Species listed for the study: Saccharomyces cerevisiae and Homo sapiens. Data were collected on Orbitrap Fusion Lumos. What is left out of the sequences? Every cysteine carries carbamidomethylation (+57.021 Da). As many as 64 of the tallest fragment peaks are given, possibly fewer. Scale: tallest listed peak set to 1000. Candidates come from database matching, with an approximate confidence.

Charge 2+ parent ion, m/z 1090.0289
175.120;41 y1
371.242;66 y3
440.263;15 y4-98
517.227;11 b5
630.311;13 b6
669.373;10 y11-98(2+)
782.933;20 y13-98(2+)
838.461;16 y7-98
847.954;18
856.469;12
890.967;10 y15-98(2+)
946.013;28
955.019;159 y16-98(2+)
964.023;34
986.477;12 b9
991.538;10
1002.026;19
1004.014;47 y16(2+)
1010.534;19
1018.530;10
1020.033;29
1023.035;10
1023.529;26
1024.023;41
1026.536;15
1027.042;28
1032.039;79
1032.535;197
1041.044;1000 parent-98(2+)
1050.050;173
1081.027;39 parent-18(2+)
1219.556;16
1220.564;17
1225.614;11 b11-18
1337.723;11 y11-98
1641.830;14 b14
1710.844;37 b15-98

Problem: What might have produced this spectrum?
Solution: GDKSELNEIKENQRS(+79.97)PVR (prob. 99%)

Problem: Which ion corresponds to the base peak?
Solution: The peak at m/z 1041.044 belongs to parent-98(2+), i.e. the whole peptide after loss of phosphoric acid.

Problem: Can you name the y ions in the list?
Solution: y1, y3 and y16.